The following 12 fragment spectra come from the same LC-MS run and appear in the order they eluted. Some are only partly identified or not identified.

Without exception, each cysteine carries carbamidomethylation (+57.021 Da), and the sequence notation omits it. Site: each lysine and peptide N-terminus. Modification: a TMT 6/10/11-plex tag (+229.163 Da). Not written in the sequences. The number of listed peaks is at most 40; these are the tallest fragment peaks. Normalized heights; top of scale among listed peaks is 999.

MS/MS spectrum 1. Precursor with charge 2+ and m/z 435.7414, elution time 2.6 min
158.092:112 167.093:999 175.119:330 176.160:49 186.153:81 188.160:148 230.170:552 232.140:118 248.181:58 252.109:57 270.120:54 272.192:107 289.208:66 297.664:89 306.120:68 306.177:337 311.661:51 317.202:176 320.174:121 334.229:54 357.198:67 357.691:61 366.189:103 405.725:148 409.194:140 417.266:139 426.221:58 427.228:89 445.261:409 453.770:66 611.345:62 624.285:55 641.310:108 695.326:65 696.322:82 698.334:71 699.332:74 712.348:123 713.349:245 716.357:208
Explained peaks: nothing assigned
Peptide: unassigned

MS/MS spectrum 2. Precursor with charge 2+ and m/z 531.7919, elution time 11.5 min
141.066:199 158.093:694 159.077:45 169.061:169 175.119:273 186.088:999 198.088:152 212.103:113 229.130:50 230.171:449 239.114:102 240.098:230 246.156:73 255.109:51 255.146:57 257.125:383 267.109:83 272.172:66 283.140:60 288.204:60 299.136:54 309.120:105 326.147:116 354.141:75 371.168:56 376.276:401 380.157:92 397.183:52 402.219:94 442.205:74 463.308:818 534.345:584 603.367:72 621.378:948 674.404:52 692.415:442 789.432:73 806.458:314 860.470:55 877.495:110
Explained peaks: nothing assigned
Peptide: no peptide assigned

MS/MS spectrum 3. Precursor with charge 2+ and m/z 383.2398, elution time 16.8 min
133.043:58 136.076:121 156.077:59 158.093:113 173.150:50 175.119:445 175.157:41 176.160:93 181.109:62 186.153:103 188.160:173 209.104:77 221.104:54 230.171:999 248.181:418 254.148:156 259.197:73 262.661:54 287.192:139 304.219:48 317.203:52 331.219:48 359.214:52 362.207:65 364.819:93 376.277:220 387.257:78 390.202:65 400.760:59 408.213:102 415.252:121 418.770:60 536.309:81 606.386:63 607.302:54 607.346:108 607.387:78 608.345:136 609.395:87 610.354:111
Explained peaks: nothing assigned
Peptide: not identified

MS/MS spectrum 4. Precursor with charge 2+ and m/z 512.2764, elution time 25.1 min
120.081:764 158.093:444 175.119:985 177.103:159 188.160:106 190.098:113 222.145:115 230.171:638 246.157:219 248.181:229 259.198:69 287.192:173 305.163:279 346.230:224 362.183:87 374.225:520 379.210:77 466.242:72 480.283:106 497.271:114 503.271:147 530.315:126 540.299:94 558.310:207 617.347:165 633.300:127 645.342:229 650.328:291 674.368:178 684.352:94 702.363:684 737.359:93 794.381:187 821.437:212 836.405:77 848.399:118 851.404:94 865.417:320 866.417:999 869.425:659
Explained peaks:
Imm-F	120.081
y1-17	158.093
y1	175.119
whole tag	230.171
a1	259.198
b1	287.192
a2	346.230
b2	374.225
prec-18^2	503.271
y5-17	633.300
y6	737.359
Peptide: GSFEAQR (doubtful); or PSGSSGFR (doubtful)
The fragments do not clearly separate these candidates.

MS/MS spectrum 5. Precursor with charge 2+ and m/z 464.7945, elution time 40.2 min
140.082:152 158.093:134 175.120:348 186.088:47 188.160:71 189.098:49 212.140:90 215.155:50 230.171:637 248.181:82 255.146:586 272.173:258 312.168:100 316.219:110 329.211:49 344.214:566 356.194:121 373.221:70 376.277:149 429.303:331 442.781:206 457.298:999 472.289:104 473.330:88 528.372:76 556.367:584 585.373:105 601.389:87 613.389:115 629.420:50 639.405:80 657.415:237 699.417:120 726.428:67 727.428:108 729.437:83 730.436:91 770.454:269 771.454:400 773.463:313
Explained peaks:
y1-17	158.093
y1	175.120
whole tag	230.171
y2-17	255.146
y2	272.173
y3-17	356.194
y3	373.221
a4	528.372
b4	556.367
a5	629.420
b5-18	639.405
b5	657.415
Peptide: VAVGTPR (doubtful); or VAGVTPR (doubtful)
The peaks leave doubt about the order of one residue pair.

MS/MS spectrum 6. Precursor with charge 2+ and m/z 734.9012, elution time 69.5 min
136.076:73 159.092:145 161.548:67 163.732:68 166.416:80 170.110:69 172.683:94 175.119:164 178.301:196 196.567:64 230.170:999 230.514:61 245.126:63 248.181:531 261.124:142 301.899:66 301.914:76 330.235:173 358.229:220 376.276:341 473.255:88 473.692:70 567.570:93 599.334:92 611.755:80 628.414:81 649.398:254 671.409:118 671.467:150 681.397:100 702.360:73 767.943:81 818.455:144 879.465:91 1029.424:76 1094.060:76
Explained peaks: nothing assigned
Peptide: unknown

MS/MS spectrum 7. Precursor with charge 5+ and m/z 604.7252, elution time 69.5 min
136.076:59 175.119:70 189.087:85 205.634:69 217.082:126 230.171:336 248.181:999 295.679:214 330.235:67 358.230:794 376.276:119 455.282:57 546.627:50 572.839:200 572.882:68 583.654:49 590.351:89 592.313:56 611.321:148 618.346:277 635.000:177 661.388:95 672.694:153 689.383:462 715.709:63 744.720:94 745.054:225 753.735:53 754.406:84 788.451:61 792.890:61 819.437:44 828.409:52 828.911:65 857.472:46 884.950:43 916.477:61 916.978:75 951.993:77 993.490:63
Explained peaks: nothing assigned
Peptide: unknown

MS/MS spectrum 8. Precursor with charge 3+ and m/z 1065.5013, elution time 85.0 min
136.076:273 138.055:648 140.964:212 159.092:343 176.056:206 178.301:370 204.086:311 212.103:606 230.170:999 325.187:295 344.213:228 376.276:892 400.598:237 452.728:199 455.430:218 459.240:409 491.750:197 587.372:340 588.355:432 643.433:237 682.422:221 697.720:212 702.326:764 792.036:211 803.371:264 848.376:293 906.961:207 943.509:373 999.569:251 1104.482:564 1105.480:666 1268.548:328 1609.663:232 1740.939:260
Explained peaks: nothing assigned
Peptide: unassigned

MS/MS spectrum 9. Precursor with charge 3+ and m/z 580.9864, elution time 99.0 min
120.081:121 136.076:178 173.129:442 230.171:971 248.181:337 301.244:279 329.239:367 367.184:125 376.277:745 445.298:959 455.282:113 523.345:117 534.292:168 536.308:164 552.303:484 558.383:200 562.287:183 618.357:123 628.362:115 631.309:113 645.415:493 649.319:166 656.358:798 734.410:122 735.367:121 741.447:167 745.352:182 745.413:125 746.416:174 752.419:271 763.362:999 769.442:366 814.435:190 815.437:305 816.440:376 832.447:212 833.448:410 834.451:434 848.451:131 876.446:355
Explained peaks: nothing assigned
Peptide: unassigned

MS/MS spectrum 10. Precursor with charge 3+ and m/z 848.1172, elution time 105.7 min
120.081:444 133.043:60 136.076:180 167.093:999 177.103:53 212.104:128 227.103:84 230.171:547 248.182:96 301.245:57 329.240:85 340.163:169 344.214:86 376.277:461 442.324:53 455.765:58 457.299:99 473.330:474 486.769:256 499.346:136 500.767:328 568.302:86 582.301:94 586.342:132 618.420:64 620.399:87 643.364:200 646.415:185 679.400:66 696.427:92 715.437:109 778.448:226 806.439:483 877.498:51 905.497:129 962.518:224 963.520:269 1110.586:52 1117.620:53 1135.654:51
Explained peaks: nothing assigned
Peptide: no peptide assigned

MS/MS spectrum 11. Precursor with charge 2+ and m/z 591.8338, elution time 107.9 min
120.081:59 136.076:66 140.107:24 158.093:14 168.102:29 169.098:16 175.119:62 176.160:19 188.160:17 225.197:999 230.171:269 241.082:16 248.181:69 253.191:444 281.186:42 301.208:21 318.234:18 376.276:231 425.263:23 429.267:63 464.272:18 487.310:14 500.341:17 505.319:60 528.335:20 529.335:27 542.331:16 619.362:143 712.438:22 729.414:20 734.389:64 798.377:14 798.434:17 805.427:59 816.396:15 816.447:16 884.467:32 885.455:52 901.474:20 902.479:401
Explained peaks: nothing assigned
Peptide: not identified

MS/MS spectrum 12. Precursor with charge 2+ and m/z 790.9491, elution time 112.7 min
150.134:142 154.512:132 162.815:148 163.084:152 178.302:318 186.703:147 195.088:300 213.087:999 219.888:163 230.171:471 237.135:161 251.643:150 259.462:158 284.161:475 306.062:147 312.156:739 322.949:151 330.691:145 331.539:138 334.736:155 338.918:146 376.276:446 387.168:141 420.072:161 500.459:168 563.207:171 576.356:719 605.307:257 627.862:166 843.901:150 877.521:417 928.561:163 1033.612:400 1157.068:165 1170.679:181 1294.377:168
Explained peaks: nothing assigned
Peptide: no peptide assigned

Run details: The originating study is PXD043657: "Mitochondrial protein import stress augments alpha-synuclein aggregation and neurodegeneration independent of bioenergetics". This one is from Mus musculus. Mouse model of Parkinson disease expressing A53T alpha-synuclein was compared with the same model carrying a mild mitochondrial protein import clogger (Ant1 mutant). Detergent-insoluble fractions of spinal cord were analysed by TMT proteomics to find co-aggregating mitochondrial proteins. Conditions of this sample: material: spinal cord, Triton X-100 insoluble fraction; extract: 0.5% Triton X-100 insoluble fraction. The enzyme used for digestion was trypsin. Acquisition was done on Orbitrap Fusion Lumos.